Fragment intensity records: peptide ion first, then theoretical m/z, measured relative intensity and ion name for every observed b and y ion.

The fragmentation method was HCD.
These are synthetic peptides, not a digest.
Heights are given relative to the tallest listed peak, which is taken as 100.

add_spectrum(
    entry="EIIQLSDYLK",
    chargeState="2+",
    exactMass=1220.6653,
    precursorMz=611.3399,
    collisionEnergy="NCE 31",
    peaks=[(147.113,31,"y1"),(243.134,82,"b2"),(260.197,16,"y2"),(313.163,15,"y5 2+"),(356.218,22,"b3"),(423.260,21,"y3"),(433.735,2,"y7 2+"),(490.277,6,"y8 2+"),(538.287,17,"y4"),(597.361,1,"b5"),(625.319,81,"y5"),(738.403,100,"y6"),(866.462,46,"y7"),(979.546,50,"y8")]
)

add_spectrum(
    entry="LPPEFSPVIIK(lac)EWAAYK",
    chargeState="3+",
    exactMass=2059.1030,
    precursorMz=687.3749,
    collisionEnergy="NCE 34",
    peaks=[(147.113,31,"y1"),(211.144,18,"b2"),(310.176,37,"y2"),(381.213,31,"y3"),(437.239,7,"b4"),(452.250,32,"y4"),(484.248,9,"y7 2+"),(540.790,16,"y8 2+"),(584.308,14,"b5"),(638.330,38,"y5"),(671.340,44,"b6"),(767.372,58,"y6"),(840.456,9,"b14 2+"),(867.461,100,"b8"),(967.488,67,"y7"),(980.545,42,"b9"),(1080.572,49,"y8"),(1093.629,18,"b10"),(1193.656,25,"y9"),(1389.778,9,"y11")]
)

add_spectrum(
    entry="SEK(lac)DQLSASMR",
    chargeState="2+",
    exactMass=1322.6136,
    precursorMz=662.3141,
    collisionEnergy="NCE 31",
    peaks=[(175.119,55,"y1"),(217.082,53,"b2"),(306.159,10,"y2"),(393.191,29,"y3"),(417.198,53,"b3"),(464.229,36,"y4"),(532.225,21,"b4"),(551.261,100,"y5"),(554.277,23,"y9 2+"),(660.284,6,"b5"),(664.345,67,"y6"),(773.368,5,"b6"),(792.403,70,"y7"),(860.400,1,"b7"),(907.430,94,"y8"),(931.437,3,"b8"),(1107.546,43,"y9"),(1236.589,1,"y10")]
)

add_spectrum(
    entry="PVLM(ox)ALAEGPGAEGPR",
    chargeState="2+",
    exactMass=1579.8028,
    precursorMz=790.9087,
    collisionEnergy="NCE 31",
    peaks=[(175.119,42,"y1"),(197.128,71,"b2"),(272.172,6,"y2"),(310.213,37,"b3"),(329.193,41,"y3"),(457.248,27,"b4"),(470.728,2,"y10 2+"),(528.285,43,"b5"),(641.369,14,"b6"),(683.347,31,"y7"),(712.406,15,"b7"),(740.369,70,"y8"),(742.382,11,"y15 2+"),(841.449,3,"b8"),(869.411,38,"y9"),(940.448,100,"y10"),(1053.532,33,"y11"),(1124.569,38,"y12"),(1271.605,11,"y13"),(1384.689,11,"y14"),(1483.757,2,"y15")]
)

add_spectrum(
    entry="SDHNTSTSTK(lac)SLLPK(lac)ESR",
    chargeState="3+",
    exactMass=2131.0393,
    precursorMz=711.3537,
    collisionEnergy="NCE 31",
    peaks=[(175.119,17,"y1"),(203.066,1,"b2"),(262.151,12,"y2"),(278.112,1,"b5 2+"),(340.125,3,"b3"),(344.685,25,"y5 2+"),(391.194,5,"y3"),(401.227,8,"y6 2+"),(454.168,3,"b4"),(555.216,8,"b5"),(566.249,2,"b10 2+"),(591.310,8,"y4"),(601.343,1,"y9 2+"),(609.765,6,"b11 2+"),(642.248,6,"b6"),(688.362,100,"y5"),(743.295,3,"b7"),(789.423,9,"y13 2+"),(801.446,35,"y6"),(830.328,5,"b8"),(871.434,1,"b15 2+"),(914.531,11,"y7"),(931.375,9,"b9"),(965.497,1,"y16 2+"),(979.471,1,"b17 2+"),(1001.563,17,"y8"),(1201.679,1,"y9"),(1218.523,2,"b11"),(1444.691,1,"b13")]
)

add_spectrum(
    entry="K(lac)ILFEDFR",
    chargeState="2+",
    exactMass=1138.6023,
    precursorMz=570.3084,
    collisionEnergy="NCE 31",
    peaks=[(175.119,65,"y1"),(287.684,1,"b4 2+"),(314.207,45,"b2"),(322.187,78,"y2"),(437.214,19,"y3"),(566.257,15,"y4"),(703.403,2,"b5"),(713.325,38,"y5"),(818.429,4,"b6"),(826.409,100,"y6"),(939.493,14,"y7")]
)

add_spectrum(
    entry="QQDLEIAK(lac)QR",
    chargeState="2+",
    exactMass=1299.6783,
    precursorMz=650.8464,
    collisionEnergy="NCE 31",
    peaks=[(175.119,70,"y1"),(257.124,14,"b2"),(303.178,10,"y2"),(372.151,3,"b3"),(503.294,29,"y3"),(574.331,100,"y4"),(614.278,1,"b5"),(687.415,95,"y5"),(816.457,71,"y6"),(929.541,37,"y7"),(1044.568,59,"y8"),(1172.627,10,"y9")]
)

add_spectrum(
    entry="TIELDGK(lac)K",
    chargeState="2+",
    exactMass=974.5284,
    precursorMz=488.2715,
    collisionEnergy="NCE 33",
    peaks=[(147.113,12,"y1"),(215.139,42,"b2"),(344.182,6,"b3"),(347.229,12,"y2"),(404.250,40,"y3"),(519.277,27,"y4"),(632.361,31,"y5"),(761.404,100,"y6"),(874.488,4,"y7")]
)

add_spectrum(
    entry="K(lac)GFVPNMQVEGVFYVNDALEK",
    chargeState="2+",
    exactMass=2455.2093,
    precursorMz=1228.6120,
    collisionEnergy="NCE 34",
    peaks=[(147.113,3,"y1"),(258.145,35,"b2"),(276.155,3,"y2"),(389.239,4,"y3"),(405.213,100,"b3"),(460.277,9,"y4"),(504.282,5,"b4"),(575.304,4,"y5"),(689.346,12,"y6"),(753.376,1,"b13 2+"),(788.415,6,"y7"),(951.478,9,"y8"),(974.476,1,"b8"),(1098.547,12,"y9"),(1197.615,3,"y10"),(1254.636,10,"y11"),(1383.679,8,"y12"),(1482.747,5,"y13"),(1610.806,1,"y14"),(1952.942,4,"y17")]
)

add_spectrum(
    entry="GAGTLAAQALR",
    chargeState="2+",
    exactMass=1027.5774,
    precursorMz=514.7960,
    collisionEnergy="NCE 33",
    peaks=[(129.066,12,"b2"),(175.119,62,"y1"),(186.087,8,"b3"),(287.135,98,"b4"),(288.203,8,"y2"),(359.240,9,"y3"),(371.732,3,"y7 2+"),(400.219,43,"b5"),(487.299,14,"y4"),(558.336,50,"y5"),(629.373,100,"y6"),(742.457,42,"y7"),(843.505,4,"y8"),(900.526,16,"y9")]
)